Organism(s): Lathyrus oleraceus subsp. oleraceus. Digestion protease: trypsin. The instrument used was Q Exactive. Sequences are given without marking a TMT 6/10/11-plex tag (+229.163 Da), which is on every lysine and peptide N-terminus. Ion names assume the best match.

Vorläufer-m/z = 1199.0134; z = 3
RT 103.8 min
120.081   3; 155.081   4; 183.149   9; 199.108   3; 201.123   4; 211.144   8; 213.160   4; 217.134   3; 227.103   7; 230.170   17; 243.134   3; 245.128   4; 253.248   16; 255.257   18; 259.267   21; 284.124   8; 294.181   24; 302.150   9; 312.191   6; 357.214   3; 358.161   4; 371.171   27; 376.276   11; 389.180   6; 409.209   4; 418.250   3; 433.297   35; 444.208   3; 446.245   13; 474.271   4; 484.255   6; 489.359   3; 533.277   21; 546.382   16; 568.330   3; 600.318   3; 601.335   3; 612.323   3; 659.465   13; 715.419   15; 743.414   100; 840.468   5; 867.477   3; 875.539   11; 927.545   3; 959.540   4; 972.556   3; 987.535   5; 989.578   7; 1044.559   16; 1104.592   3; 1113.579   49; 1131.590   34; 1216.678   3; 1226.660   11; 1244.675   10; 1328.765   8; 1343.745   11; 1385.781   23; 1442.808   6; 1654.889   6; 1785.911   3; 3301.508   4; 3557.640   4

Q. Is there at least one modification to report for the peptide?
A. Modifications to report: none.

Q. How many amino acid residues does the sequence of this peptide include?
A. Its length is 30 residues.

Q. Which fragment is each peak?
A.
- 376.276: y1
- 433.297: y2
- 546.382: y3
- 659.465: y4
- 875.539: y6
- 989.578: y7
- 1328.765: y10
- 1385.781: y11
- 446.245: b2
- 533.277: b3
- 743.414: b5
- 840.468: b6
- 987.535: b7
- 1044.559: b8
- 1131.590: b9
- 1244.675: b10
- 1343.745: b11
- 1442.808: b12
- 972.556: y7-NH3
- 612.323: b4-H2O
- 1113.579: b9-H2O
- 1226.660: b10-H2O
- 418.250: a2
- 715.419: a5
- 959.540: a7
- 1216.678: a10
- 155.081: GP internal
- 183.149: PL-CO internal
- 199.108: PE-CO internal
- 201.123: SI internal
- 211.144: PL internal
- 213.160: IV internal
- 217.134: PF-CO internal
- 227.103: PE internal
- 243.134: LE internal
- 245.128: PF internal
- 284.124: GPE internal
- 294.181: PLT-H2O internal
- 302.150: PFG internal
- 312.191: PLT internal
- 357.214: GSIV internal
- 358.161: LED internal
- 389.180: PFGS internal
- 444.208: ELNS internal
- 601.335: PFGSIV internal
- 120.081: imm F
- 230.170: tag ion

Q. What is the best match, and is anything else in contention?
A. SESPLPFGSIVVLEDPLTVGPELNSELIGK
Probability: 0.90

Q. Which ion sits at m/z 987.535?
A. m/z 987.535: b7, the first 7 residues (SESPLPF), charge 1+.

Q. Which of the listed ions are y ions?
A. y1, y2, y3, y4, y6, y7, y10 and y11.

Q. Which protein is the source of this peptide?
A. Dirigent protein (KIW84_032295, A0A9D4XSX2, Pisum sativum), residues 72 to 101.